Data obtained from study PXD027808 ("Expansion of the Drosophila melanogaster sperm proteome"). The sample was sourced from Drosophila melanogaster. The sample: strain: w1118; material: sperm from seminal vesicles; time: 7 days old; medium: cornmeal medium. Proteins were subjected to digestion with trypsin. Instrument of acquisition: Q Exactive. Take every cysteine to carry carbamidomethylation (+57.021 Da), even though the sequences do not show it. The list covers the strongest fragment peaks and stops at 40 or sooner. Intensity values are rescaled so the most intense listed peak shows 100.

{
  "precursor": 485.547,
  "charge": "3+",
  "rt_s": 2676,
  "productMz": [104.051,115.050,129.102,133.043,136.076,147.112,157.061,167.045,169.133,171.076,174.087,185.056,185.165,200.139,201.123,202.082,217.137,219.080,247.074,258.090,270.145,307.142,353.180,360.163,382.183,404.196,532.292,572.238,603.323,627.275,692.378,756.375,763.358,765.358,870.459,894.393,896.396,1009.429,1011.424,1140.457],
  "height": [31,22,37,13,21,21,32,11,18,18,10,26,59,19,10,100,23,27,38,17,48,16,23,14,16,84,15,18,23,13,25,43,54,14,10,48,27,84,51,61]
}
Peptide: SNIMDMCAKPCK, 99%
Elemental formula: C57H99N17O19S4; Calculated monoisotopic mass: 1453.6186 Da; Explained intensity: 61%; Backbone bonds with an ion: 10 of 11; Neutral mass: 1453.619 Da
Ion assignments: 202.082 (b2), 1009.429 (y8), 404.196 (y3), 1140.457 (y9), 763.358 (y6), 894.393 (y7), 247.074 (internal MD), 129.102 (y1-H2O), 104.051 (imm. M), 219.080 (internal MD-CO), 185.056 (b2-NH3), 603.323 (y5), 147.112 (y1), 200.139 (internal AK), 258.090 (internal PC), 382.183 (y6++), 307.142 (y2), 532.292 (y4), 627.275 (y10++), 133.043 (imm. C(cam)), 174.087 (a2)